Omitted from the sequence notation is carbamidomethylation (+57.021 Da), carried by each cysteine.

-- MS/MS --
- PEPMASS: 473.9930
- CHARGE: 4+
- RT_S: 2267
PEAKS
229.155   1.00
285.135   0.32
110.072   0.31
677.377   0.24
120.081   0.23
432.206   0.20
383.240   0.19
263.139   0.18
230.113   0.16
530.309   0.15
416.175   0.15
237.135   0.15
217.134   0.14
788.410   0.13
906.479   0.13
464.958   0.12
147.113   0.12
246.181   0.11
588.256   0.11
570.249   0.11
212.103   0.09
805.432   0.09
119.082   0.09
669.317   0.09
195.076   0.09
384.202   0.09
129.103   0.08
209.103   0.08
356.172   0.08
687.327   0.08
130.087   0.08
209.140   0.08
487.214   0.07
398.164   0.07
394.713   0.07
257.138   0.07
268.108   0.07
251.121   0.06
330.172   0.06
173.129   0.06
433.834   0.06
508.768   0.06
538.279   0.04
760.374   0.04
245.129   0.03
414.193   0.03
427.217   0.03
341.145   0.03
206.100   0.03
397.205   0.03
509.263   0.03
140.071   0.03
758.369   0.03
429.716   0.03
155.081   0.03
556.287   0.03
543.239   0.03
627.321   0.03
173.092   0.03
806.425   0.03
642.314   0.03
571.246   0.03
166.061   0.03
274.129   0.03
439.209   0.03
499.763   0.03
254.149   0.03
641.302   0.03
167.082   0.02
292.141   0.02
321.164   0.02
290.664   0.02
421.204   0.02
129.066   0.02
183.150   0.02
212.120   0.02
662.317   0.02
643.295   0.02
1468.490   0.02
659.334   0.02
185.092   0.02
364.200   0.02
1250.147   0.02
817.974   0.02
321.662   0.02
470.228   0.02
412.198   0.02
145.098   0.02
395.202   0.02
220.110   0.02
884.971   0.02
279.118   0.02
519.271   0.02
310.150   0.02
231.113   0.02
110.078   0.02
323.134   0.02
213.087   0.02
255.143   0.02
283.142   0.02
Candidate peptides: {"MFHATVATQTQFFHVK": 0.99}
Modifications: none
Chemical formula: C88H129N23O22S
Theoretical neutral mass: 1891.9403 Da
Precursor mass error: +1.4 ppm
Explained intensity: 72%
Cleavages seen: 13 of 15
Residues whose order the peaks leave open: M1-F2, T8-Q9
Peaks accounted for: 110.072 -> imm(H); 120.081 -> imm(F); 129.103 -> y(1)-H2O; 130.087 -> y(1)-NH3; 145.098 -> internal AT-CO; 147.113 -> y(1); 155.081 -> internal AT-H2O; 173.092 -> internal AT; 209.103 -> internal HA; 209.140 -> internal HV-CO; 212.103 -> internal TQ-H2O; 229.155 -> y(2)-NH3; 230.113 -> internal TQ; 237.135 -> internal HV; 246.181 -> y(2); 251.121 -> a(2); 257.138 -> internal FH-CO; 279.118 -> b(2); 285.135 -> internal FH; 292.141 -> internal HAT-H2O; 310.150 -> internal HAT; 356.172 -> internal FHA; 383.240 -> y(3); 384.202 -> internal FHV; 394.713 -> y(6)-NH3++; 398.164 -> b(3)-H2O; 416.175 -> b(3); 421.204 -> b(8)-H2O++; 432.206 -> internal FFH; 487.214 -> b(4); 508.768 -> y(8)-H2O++; 509.263 -> y(8)-NH3++; 530.309 -> y(4); 570.249 -> b(5)-H2O; 588.256 -> b(5); 659.334 -> a(6); 669.317 -> b(6)-H2O; 677.377 -> y(5); 687.327 -> b(6); 758.369 -> b(7); 788.410 -> y(6)-NH3; 805.432 -> y(6); 906.479 -> y(7)

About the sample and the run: The specimen is from Homo sapiens. Proteolytic enzyme: trypsin. These are HCD spectra.